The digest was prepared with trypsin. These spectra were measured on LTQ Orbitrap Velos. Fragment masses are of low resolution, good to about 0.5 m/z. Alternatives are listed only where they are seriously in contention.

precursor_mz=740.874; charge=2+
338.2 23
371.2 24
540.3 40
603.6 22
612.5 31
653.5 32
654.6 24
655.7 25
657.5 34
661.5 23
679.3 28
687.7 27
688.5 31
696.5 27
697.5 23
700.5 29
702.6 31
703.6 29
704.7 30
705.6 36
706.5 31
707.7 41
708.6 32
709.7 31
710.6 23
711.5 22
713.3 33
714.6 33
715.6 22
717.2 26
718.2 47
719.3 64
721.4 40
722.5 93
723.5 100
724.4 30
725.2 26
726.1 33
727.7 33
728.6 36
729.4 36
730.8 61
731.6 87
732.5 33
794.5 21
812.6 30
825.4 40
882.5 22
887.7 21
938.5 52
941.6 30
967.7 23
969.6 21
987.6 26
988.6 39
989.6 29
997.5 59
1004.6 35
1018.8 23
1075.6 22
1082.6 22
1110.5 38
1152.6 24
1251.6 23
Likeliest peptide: AWLLDTQISDYR
Match probability: 99%
PTMs: none
Explained intensity: 22%
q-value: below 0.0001
Measured neutral mass: 1479.733 Da
Annotation:
338.2 23 y2
371.2 24 b3
540.3 40 y4
603.6 22 unassigned
612.5 31 y10 2+
653.5 32 y5
654.6 24 unassigned
655.7 25 unassigned
657.5 34 unassigned
661.5 23 unassigned
679.3 28 unassigned
687.7 27 unassigned
688.5 31 unassigned
696.5 27 y11-H2O 2+
697.5 23 unassigned
700.5 29 b6
702.6 31 unassigned
703.6 29 unassigned
704.7 30 unassigned
705.6 36 y11 2+
706.5 31 unassigned
707.7 41 unassigned
708.6 32 unassigned
709.7 31 unassigned
710.6 23 unassigned
711.5 22 unassigned
713.3 33 unassigned
714.6 33 unassigned
715.6 22 unassigned
717.2 26 unassigned
718.2 47 unassigned
719.3 64 unassigned
721.4 40 unassigned
722.5 93 unassigned
723.5 100 unassigned
724.4 30 unassigned
725.2 26 unassigned
726.1 33 unassigned
727.7 33 unassigned
728.6 36 unassigned
729.4 36 unassigned
730.8 61 unassigned
731.6 87 parent-H2O 2+
732.5 33 unassigned
794.5 21 unassigned
812.6 30 unassigned
825.4 40 unassigned
882.5 22 y7
887.7 21 unassigned
938.5 52 unassigned
941.6 30 b8
967.7 23 unassigned
969.6 21 unassigned
987.6 26 unassigned
988.6 39 unassigned
989.6 29 unassigned
997.5 59 y8
1004.6 35 unassigned
1018.8 23 unassigned
1075.6 22 unassigned
1082.6 22 unassigned
1110.5 38 y9
1152.6 24 unassigned
1251.6 23 unassigned